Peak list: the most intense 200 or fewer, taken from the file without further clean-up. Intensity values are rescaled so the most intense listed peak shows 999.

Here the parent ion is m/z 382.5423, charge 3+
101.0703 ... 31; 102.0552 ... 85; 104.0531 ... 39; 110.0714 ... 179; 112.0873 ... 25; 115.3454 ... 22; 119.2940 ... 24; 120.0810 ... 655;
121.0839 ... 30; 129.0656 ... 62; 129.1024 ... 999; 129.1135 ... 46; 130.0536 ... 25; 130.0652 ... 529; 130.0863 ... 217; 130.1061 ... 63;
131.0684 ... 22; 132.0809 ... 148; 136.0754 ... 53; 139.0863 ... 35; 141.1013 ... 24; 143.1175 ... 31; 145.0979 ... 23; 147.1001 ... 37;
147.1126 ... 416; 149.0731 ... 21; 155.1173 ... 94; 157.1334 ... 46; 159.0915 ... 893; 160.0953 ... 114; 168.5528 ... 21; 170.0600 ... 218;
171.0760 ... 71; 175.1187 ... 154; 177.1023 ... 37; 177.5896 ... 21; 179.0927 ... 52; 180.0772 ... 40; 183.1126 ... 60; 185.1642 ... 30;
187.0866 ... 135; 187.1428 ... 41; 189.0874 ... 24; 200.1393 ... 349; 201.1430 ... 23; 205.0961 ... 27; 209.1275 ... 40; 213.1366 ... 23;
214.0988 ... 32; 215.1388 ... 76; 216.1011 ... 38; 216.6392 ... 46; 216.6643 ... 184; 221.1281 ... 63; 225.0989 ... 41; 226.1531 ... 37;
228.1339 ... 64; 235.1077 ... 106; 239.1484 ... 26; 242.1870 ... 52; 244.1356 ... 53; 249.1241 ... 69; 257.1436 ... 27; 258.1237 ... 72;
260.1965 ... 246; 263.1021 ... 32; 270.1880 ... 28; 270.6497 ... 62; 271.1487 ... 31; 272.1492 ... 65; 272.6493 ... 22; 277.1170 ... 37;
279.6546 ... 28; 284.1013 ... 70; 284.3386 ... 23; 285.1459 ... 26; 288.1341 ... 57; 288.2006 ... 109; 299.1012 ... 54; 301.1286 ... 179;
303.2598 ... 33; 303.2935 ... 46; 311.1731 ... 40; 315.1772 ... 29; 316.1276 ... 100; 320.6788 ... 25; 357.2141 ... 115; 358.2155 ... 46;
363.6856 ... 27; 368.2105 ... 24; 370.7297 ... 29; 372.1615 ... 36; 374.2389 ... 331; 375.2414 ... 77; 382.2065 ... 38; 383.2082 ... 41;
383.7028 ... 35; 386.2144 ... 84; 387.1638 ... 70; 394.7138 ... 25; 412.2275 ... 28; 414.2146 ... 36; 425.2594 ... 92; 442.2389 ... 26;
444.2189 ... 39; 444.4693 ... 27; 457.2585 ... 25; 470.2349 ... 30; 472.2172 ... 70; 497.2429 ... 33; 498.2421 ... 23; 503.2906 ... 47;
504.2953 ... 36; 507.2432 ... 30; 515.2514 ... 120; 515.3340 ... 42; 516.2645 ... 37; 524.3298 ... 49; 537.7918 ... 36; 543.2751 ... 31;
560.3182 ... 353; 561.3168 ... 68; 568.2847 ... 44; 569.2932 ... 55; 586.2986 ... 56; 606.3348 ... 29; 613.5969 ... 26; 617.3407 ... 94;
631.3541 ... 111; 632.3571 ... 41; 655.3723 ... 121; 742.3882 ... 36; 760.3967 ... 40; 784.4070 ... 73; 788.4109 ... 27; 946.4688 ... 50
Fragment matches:
147.1126: y_1
260.1965: y_2
374.2389: y_3
560.3182: y_4
631.3541: y_5
760.3967: y_6
946.4688: y_7
537.7918: y_8 2+
200.1393: b_2
386.2144: b_3
586.2986: b_5
129.1024: y_1-H2O
130.0863: y_1-NH3
242.1870: y_2-H2O
357.2141: y_3-NH3
272.1492: y_4-NH3 2+
742.3882: y_6-H2O
183.1126: b_2-NH3
368.2105: b_3-H2O
568.2847: b_5-H2O
387.1638: internal WEA
414.2146: internal WNL
102.0552: immonium E
159.0915: immonium W
160.0953: immonium W M+1
201.1430: b_2 M+1
272.6493: y_4-NH3 2+ M+1
358.2155: y_3-NH3 M+1
375.2414: y_3 M+1
561.3168: y_4 M+1
632.3571: y_5 M+1
Suggested sequence: AKWEAWNLK (confidence 99%)
PTMs: none
Elemental formula: C55H80N14O13
Theoretical neutral mass: 1144.6029 Da
Bonds covered: 8 of 8
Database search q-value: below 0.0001
Measured neutral mass: 1144.605 Da
Order not fixed by the main ion series: none
Likely interfering peptide: TDFEMVHLR (3+, m/z 383.19): y_1 175.1187, y_2 288.2006, y_3 425.2594, y_4 524.3298, y_5 655.3723, y_6 784.4070

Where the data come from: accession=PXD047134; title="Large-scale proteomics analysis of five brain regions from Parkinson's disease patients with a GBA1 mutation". Sample origin: Homo sapiens. Recorded for this sample: material: brain tissue; clinical group: control. Enzymatic digestion was performed using trypsin. Instrument: Q Exactive HF; fragmentation: HCD.